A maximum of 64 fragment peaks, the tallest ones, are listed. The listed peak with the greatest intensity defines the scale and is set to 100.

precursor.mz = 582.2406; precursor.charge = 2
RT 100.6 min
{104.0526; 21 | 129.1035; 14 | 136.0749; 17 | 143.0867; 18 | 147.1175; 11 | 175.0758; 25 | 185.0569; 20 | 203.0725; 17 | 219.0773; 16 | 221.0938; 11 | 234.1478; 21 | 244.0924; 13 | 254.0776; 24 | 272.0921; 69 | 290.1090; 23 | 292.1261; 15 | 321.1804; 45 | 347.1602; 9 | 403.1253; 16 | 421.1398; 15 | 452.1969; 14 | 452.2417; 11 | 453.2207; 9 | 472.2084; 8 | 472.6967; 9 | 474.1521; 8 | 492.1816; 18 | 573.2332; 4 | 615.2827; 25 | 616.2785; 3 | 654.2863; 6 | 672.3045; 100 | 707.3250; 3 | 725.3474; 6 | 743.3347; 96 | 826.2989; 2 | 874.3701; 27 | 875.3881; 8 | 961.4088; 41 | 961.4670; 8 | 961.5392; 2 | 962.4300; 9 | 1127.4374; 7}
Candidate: DSSMAGYMSSK (confidence 0.99)
Mass error: +2.7 ppm
Intensity explained: 69%
Measured neutral mass: 1162.467 Da
Peak labels: {"immonium M": 104.0526, "y1-H2O": 129.1035, "immonium Y": 136.0749, "b2-H2O": 185.0569, "internal-GY": 221.0938, "y2": 234.1478, "b3-H2O": 272.0921, "y3": 321.1804, "b4-H2O": 403.1253, "b4": 421.1398, "y9-H2O++": 472.2084, "y9-NH3++": 472.6967, "b5": 492.1816, "parent-H2O++": 573.2332, "y5": 615.2827, "y6-H2O": 654.2863, "y6": 672.3045, "y7": 743.3347, "y8": 874.3701, "y9": 961.4088}

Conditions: Experimental condition: organism: Hordeum vulgare; material: seed embryo; extract: phosphopeptide enrichment (HAMMOC). The enzyme used for digestion was trypsin. MS used: TripleTOF 5600.